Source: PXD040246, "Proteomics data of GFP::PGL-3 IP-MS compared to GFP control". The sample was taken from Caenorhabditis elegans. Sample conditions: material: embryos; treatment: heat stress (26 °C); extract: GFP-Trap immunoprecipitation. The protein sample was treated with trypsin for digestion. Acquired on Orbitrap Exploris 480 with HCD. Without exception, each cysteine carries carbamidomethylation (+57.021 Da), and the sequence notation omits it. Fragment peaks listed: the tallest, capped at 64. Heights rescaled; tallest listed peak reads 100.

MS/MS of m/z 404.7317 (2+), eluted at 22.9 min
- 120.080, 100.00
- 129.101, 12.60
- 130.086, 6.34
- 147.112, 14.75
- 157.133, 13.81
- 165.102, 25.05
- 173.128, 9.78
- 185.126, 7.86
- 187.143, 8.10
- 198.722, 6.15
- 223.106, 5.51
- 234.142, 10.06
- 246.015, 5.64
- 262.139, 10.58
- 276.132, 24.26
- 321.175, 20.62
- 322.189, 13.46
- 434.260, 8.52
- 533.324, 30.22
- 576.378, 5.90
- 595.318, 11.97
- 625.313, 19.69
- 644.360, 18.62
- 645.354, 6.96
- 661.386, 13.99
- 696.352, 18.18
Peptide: FQVISSK
Match confidence: almost certain, 99%
Also possible: nothing close
Precursor mass error: -0.3 ppm
Matched intensity: 64%
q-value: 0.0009
Species: Caenorhabditis elegans
Measured neutral mass: 807.449 Da
Residues the ladder does not order: none
Fragment ions: 120.080 imm(F) | 129.101 y(1)-H2O | 130.086 y(1)-NH3 | 147.112 y(1) | 234.142 y(2) | 276.132 b(2) | 321.175 y(3) | 322.189 y(6)-H2O^2 | 434.260 y(4) | 533.324 y(5) | 644.360 y(6)-NH3 | 661.386 y(6)